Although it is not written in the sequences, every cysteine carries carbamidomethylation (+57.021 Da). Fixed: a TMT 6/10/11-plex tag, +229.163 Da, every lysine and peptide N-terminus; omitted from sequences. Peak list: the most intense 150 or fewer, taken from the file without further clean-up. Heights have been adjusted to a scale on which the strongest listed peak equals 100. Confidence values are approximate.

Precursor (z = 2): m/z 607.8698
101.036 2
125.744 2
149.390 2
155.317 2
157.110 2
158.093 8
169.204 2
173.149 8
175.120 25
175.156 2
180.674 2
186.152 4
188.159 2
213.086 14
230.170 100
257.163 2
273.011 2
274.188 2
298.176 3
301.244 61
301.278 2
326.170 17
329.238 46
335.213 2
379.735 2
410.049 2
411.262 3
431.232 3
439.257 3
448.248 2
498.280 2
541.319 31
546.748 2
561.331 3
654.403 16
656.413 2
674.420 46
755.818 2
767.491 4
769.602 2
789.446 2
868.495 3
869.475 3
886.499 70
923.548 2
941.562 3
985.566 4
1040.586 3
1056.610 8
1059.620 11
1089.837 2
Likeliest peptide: VPDILSSVR
Probability: 99%
PTMs: only the fixed ones
Formula: C51[13C]4H96N13[15N]O16
Monoisotopic mass: 1213.7233 Da
Mass error: +1.4 ppm
Share of listed intensity explained: 86%
Species: Homo sapiens
Measured neutral mass: 1213.725 Da
Order not shown by the fragments: none
Interpreted peaks: y1 = 175.120, y2 = 274.188, y4 = 448.248, y5 = 561.331, y6 = 674.420, y7 = 789.446, y8 = 886.499, b1 = 329.238, b3 = 541.319, b4 = 654.403, b5 = 767.491, b7 = 941.562, y1-H2O = 157.110, y1-NH3 = 158.093, y2-NH3 = 257.163, y4-NH3 = 431.232, y6-H2O = 656.413, y8-H2O = 868.495, y8-NH3 = 869.475, b7-H2O = 923.548, a1 = 301.244, internal PD = 213.086, internal PDI = 326.170, internal PDIL = 439.257, intact tag = 230.170

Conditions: Sample origin: Homo sapiens. Sample details: material: lysate mix of HEK293, K-562, HepG2 cells and placenta; method: kinobeads pull-down, TMT labelled. The protease here was trypsin.